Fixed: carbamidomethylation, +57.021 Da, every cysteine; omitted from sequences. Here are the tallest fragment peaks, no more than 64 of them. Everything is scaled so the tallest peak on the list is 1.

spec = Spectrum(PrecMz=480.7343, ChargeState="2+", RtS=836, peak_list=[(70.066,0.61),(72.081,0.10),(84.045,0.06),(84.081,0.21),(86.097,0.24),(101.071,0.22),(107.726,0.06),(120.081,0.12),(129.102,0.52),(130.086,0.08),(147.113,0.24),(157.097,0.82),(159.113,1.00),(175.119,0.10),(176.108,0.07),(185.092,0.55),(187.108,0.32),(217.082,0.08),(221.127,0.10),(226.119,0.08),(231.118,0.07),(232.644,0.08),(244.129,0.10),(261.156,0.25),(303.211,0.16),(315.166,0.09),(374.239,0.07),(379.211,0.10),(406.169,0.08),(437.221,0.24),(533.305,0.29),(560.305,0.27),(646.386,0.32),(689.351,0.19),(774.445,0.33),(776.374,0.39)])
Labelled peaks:
70.07	Imm-P
84.08	Imm-K-NH3
86.10	Imm-L/I
129.10	y1-H2O
130.09	y1-NH3
147.11	y1
157.10	a2
185.09	b2
217.08	int SQ[+0.9840]
244.13	a3
261.16	y2
374.24	y3
437.22	y8²⁺
560.31	y5
689.35	y6
776.37	y7
Call: SPSQ[+0.9840]ADINK, firm
Mods: deamidation on Q4; Elemental formula: C39H65N11O17; Precursor mass error: -2.0 ppm; Bond coverage: 7 of 8; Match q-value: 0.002; Source protein: Apolipoprotein B-100 (APOB, P04114); Protein positions: 568-576; Order not fixed by the main ion series: A5-D6

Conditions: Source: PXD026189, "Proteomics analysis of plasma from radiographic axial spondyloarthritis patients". Material from Homo sapiens was analysed. Sample details: material: depleted plasma; time: baseline; treatment: none (pre-treatment); clinical group: axial spondyloarthritis, non-responder. Digestion enzyme: trypsin. Spectra were acquired on Q Exactive HF.